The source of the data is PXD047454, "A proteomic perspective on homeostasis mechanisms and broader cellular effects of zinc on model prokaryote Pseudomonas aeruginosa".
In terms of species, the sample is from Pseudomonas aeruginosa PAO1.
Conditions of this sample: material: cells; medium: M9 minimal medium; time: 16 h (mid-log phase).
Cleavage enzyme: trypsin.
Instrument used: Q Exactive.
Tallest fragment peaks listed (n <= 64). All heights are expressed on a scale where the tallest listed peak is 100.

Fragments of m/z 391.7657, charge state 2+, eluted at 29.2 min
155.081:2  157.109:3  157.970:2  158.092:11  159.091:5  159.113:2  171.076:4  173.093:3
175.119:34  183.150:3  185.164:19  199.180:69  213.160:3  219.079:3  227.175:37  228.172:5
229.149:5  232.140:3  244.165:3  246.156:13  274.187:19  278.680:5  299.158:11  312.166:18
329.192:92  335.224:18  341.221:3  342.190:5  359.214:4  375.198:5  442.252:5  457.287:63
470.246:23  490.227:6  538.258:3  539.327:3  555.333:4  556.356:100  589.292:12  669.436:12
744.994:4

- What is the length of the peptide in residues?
  The peptide is 7 residues long.

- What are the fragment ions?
  155.081	int(PG)
157.109	y1-H2O
158.092	y1-NH3
175.119	y1
185.164	int(LV-CO)
199.180	a2
213.160	int(LV)
227.175	b2
228.172	int(VK)
229.149	y4(2+)
232.140	y2
278.680	y5(2+)
312.166	y3-NH3
329.192	y3
335.224	y6(2+)
457.287	y4
539.327	y5-NH3
556.356	y5
669.436	y6

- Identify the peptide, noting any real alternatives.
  {"LLVKPGR": "99%"}

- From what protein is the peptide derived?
  PslE (pslE, Q9I1N4), residues 49 to 55.